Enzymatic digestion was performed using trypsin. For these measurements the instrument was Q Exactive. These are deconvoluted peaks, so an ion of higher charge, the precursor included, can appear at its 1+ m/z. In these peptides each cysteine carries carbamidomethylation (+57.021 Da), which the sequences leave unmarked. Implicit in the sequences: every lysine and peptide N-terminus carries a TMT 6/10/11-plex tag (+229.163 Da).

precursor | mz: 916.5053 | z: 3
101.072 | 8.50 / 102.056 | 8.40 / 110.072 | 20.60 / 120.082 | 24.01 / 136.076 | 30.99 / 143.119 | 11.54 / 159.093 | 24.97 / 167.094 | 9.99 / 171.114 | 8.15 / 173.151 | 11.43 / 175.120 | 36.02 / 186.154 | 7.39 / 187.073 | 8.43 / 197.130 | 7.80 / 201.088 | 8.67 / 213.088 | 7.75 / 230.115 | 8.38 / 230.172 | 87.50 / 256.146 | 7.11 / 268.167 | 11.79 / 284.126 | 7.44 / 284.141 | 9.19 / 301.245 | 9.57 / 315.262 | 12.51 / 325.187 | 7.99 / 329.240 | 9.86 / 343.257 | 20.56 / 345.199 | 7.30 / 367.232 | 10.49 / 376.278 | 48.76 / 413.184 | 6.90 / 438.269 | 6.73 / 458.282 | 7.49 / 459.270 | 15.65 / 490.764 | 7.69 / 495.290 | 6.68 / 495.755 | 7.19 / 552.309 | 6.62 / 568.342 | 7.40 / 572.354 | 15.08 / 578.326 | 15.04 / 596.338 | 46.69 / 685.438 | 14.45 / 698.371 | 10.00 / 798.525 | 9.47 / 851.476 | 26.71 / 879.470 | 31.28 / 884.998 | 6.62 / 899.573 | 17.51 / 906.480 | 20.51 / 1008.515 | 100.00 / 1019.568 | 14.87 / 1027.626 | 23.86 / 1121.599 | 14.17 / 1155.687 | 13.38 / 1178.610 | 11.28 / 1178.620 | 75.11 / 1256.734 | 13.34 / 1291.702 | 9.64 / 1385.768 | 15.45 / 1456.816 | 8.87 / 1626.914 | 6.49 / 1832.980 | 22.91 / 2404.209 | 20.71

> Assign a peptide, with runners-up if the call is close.
1) HAGTPWELGLAETQQTLLLNGLR	99%

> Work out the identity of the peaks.
101.072 -> immonium Q | 102.056 -> immonium E | 110.072 -> immonium H | 143.119 -> int. LG-CO | 159.093 -> immonium W | 171.114 -> int. LG | 175.120 -> y1 | 201.088 -> int. AE | 230.115 -> int. TQ | 230.172 -> tag ion | 256.146 -> int. PW-CO | 284.141 -> int. PW | 367.232 -> b1 | 413.184 -> int. PWE | 438.269 -> b2 | 459.270 -> y4 | 495.290 -> b3 | 495.755 -> b7-H2O^2 | 568.342 -> a4 | 572.354 -> y5 | 578.326 -> b4-H2O | 596.338 -> b4 | 685.438 -> y6 | 798.525 -> y7 | 851.476 -> a6 | 879.470 -> b6 | 899.573 -> y8 | 1008.515 -> b7 | 1027.626 -> y9 | 1121.599 -> b8 | 1155.687 -> y10 | 1178.620 -> b9 | 1256.734 -> y11 | 1291.702 -> b10 | 1385.768 -> y12 | 1456.816 -> y13 | 1626.914 -> y15

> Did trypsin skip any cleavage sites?
No missed cleavages.

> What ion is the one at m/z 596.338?
The peak at m/z 596.338 is the ion b4, which here means the first 4 residues (HAGT), charge 1+.

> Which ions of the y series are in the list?
y1, y4, y5, y6, y7, y8, y9, y10, y11, y12, y13 and y15.